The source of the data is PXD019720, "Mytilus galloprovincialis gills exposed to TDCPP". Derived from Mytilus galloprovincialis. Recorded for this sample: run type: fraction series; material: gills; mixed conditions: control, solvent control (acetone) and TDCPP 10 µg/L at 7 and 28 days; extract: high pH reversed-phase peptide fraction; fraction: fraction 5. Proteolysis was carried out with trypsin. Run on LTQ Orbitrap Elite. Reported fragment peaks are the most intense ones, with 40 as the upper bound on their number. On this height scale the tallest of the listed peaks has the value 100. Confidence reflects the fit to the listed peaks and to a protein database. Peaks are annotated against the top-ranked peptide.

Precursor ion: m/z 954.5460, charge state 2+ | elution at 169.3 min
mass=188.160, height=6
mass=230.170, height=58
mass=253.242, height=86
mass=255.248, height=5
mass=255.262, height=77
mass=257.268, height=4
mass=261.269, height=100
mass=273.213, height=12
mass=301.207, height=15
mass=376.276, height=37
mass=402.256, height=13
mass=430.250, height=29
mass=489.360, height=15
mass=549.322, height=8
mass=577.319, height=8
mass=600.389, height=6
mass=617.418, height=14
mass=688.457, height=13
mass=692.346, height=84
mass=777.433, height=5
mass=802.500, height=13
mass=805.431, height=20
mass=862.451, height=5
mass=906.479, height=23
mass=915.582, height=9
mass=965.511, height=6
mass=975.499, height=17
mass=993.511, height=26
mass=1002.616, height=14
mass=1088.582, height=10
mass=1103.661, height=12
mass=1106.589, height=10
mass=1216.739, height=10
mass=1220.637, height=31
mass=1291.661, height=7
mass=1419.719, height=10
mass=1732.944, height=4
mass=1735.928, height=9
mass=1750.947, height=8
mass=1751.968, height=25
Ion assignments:
| m/z | ion |
|---|---|
| 376.276 | y1 |
| 489.360 | y2 |
| 617.418 | y3 |
| 688.457 | y4 |
| 802.500 | y5 |
| 915.582 | y6 |
| 1002.616 | y7 |
| 1103.661 | y8 |
| 1216.739 | y9 |
| 301.207 | b1 |
| 430.250 | b2 |
| 577.319 | b3 |
| 692.346 | b4 |
| 805.431 | b5 |
| 906.479 | b6 |
| 993.511 | b7 |
| 1106.589 | b8 |
| 1220.637 | b9 |
| 600.389 | y3-NH3 |
| 975.499 | b7-H2O |
| 1088.582 | b8-H2O |
| 273.213 | a1 |
| 402.256 | a2 |
| 549.322 | a3 |
| 777.433 | a5 |
| 965.511 | a7 |
| 230.170 | whole tag |
Suggested sequence: (+229.16)-AEFDLTSLNAQLK(+229.16)
Confidence: 99%
Other possibilities: n/a
PTMs: a TMT 6/10/11-plex tag on the N-terminus and a TMT 6/10/11-plex tag on K13 | Calculated mass: 1907.0770 Da | Mass error: +0.2 ppm | Backbone bonds with an ion: 12 of 12 | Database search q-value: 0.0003 | Protein: C1q domain-containing protein (MGAL_10B068460, A0A8B6BRR3) | Taxon: Mytilus galloprovincialis | Neutral mass: 1907.077 Da | Order not fixed by the main ion series: none